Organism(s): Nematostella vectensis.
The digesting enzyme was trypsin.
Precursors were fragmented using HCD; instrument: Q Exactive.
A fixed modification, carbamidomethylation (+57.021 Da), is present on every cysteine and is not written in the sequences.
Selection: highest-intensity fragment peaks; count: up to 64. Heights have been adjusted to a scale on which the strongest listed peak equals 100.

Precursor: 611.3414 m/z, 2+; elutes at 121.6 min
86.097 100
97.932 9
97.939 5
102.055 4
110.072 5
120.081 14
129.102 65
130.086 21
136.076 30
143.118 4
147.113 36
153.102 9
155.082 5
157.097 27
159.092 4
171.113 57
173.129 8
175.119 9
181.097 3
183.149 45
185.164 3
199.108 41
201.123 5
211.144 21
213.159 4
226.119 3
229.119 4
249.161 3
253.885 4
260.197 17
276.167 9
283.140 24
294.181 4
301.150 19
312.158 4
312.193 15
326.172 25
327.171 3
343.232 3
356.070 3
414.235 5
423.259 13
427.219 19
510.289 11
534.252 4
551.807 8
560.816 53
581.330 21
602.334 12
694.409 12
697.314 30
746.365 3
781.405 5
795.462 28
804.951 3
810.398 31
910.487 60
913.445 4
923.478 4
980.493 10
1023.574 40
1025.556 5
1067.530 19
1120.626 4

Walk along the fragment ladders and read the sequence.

From precursor m/z 611.3414 and charge 2+, the neutral mass comes to 1220.668 Da.

Start at 19.018 (water plus a proton) and follow the y series from the C-terminus:
y1 147.113: +128.095 = K
y2 260.197: +113.084 = L/I
y3 423.259: +163.062 = Y
y4 510.289: +87.030 = S
y5 581.330: +71.041 = A
y6 694.409: +113.079 = L/I
y7 795.462: +101.053 = T
y8 910.487: +115.025 = D
y9 1023.574: +113.087 = L/I
y10 1120.626: +97.052 = P
MH+ minus the last y ion: 101.05 = T

b series from the N-terminal end, starting value H+ (1.007):
b2 199.108: +198.101 = a gap that fits P + T (order open)
b3 312.193: +113.085 = L/I
b4 427.219: +115.026 = D

The peptide in the match is TPLDTLASYLK, at 1220.665 Da by calculation. The masses do not tell L from I, so that choice is not read from the ladders.

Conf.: confident
Peak identities: immonium L/I 86.097, y1-H2O 129.102, y1-NH3 130.086, immonium Y 136.076, y1 147.113, a2 171.113, b2-H2O 181.097, internal-PL-CO 183.149, b2 199.108, internal-LD-CO 201.123, internal-PL 211.144, internal-LD 229.119, y2 260.197, b3-H2O 294.181, b3 312.193, internal-PLD 326.172, y3 423.259, b4 427.219, y4 510.289, y10-H2O^2+ 551.807, y10^2+ 560.816, y5 581.330, precursor-H2O^2+ 602.334, y6 694.409, b8-H2O 781.405, y7 795.462, y8 910.487, y9 1023.574, y10 1120.626